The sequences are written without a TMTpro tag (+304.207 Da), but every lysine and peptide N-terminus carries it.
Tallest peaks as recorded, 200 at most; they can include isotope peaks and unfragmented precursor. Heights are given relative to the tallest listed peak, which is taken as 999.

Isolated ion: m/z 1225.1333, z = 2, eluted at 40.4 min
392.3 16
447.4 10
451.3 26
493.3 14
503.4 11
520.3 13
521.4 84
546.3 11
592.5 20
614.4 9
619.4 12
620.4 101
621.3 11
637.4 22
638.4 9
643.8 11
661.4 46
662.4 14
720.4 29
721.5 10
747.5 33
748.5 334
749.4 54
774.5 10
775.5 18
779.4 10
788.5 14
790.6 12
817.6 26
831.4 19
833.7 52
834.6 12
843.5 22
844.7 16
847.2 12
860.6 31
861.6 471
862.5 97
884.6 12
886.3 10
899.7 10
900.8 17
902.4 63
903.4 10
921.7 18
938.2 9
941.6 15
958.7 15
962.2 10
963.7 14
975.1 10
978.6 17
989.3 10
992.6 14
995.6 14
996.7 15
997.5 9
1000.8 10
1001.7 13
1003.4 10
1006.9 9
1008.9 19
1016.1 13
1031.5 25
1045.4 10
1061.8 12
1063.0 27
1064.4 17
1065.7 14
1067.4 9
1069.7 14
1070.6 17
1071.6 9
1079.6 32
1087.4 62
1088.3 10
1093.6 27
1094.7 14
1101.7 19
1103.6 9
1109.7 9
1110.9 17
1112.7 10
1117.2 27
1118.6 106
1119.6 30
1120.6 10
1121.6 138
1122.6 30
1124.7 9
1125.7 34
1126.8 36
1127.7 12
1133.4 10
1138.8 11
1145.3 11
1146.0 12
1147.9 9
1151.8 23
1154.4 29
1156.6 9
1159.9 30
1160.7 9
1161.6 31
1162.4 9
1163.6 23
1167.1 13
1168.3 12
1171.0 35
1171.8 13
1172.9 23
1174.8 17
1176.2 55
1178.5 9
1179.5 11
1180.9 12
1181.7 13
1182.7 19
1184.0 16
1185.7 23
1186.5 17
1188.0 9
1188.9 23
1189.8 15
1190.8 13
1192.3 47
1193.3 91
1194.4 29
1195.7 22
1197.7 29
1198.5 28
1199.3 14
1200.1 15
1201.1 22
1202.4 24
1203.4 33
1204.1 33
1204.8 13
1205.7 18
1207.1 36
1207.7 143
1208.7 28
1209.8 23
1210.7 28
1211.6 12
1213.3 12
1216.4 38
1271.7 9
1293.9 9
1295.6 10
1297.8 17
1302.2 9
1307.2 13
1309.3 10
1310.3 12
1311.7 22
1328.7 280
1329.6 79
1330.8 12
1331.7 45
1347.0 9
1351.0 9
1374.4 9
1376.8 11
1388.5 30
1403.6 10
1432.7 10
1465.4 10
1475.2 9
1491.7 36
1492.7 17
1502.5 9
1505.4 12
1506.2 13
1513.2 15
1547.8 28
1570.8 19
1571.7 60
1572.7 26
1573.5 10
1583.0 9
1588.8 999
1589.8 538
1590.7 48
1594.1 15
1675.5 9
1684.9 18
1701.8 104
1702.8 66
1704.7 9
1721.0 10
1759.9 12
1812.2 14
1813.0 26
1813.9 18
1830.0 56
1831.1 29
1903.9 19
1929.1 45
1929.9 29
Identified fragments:
902.4  y(8)
1031.5  y(9) +E
1118.6  y(10) +S
1328.7  y(12) +PL
1491.7  y(13) +Y
1588.8  y(14) +P
1701.8  y(15) +I
1830.0  y(16) +Q
1929.1  y(17) +V
521.4  b(2) +SE
620.4  b(3) +V
748.5  b(4) +Q
861.6  b(5) +I
1121.6  b(7) +PY
1331.7  b(9) +PL
1547.8  b(11) +SE
1311.7  y(12)-NH3
1571.7  y(14)-NH3
1813.0  y(16)-NH3
843.5  b(5)-H2O
592.5  a(3)
720.4  a(4)
833.7  a(5)
1093.6  a(7)
1216.4  precursor-H2O^2
621.3  b(3)+i
749.4  b(4)+i
862.5  b(5)+i
903.4  y(8)+i
1119.6  y(10)+i
1122.6  b(7)+i
1329.6  y(12)+i
1492.7  y(13)+i
1572.7  y(14)-NH3+i
1589.8  y(14)+i
1702.8  y(15)+i
1813.9  y(16)-NH3+i
1831.1  y(16)+i
1929.9  y(17)+i
Possible peptides: {"SEVQIPYPLSENNQVQSGR": 0.99}
Mods: only the fixed ones
Formula: C99[13C]7H170N28[15N]2O36
Precursor mass error: -2.0 ppm
Bond coverage: 9 of 18
From protein: Squalene monooxygenase (SQLE, Q14534)
Residues: 204-222
Protein's organism: Homo sapiens
Order taken from the database: S1-E2, P8-L9, N12-R19

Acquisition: Sample from Homo sapiens. Sample conditions: strain: HEK293T; material: cultured cells; extract: AHA-labelled newly synthesized proteins, streptavidin enrichment. The peptides come from proteins digested with trypsin. For these measurements the instrument was Orbitrap Fusion Lumos and fragmentation was done by CID. Low-resolution MS/MS; allow 0.5 m/z on fragment masses.